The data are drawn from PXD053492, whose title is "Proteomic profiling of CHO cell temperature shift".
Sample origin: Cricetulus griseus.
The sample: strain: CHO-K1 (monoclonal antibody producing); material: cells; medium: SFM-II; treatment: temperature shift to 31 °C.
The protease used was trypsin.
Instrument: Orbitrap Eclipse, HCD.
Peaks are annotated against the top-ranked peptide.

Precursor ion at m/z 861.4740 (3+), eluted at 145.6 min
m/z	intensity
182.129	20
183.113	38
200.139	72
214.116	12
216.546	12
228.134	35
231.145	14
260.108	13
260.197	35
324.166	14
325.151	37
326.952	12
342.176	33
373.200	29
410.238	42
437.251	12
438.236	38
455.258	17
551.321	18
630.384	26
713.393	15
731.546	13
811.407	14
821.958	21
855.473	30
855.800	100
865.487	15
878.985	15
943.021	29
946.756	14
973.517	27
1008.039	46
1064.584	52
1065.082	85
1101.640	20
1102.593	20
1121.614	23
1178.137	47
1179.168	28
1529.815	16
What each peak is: 200.139 [a2], 214.116 [int. VN], 228.134 [b2], 260.108 [int. MQ], 260.197 [y2], 324.166 [b3-H2O], 325.151 [b3-NH3], 342.176 [b3], 437.251 [b4-H2O], 438.236 [b4-NH3], 455.258 [b4], 551.321 [y9 2+], 630.384 [y5], 821.958 [y14 2+], 855.473 [parent-H2O 3+], 855.800 [parent-NH3 3+], 973.517 [y8], 1008.039 [y17 2+], 1064.584 [y18 2+], 1065.082 [y18 2+ iso1], 1178.137 [y20 2+], 1529.815 [y13]
Suggested sequence: QVNILMQLLDEALKEVDQIELK
Assignment confidence: fairly confident, 90%
Other candidates: none close
Elemental formula: C114H196N28O37S; Calculated monoisotopic mass: 2581.4037 Da; Intensity explained: 68%; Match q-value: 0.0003; Stretches of unproven order: Q1-V2, M6-L8, D10-L13, E15-D17, Q18-E20, L21-K22